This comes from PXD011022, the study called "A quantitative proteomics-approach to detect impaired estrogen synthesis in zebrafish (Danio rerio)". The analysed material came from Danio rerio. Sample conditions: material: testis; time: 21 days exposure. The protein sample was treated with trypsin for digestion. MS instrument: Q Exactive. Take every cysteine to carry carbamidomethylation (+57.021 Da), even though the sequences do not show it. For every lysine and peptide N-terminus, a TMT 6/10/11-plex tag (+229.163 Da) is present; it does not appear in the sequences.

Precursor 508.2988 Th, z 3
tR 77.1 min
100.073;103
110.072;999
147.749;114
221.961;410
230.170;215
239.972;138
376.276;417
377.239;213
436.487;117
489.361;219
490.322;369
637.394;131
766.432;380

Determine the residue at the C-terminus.
K, that is, lysine.

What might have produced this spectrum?
- FIFEHMIK	99%

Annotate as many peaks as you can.
110.072 = Imm-H, 376.276 = y1, 766.432 = b4, 490.322 = b2, 489.361 = y2, 230.170 = intact tag, 377.239 = b1, 637.394 = b3

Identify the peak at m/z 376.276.
The ion at m/z 376.276 is y1, corresponding to the last residue (K), charge 1+.

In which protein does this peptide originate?
Sdcbp protein (sdcbp2, Q803J6), residues 274 to 281.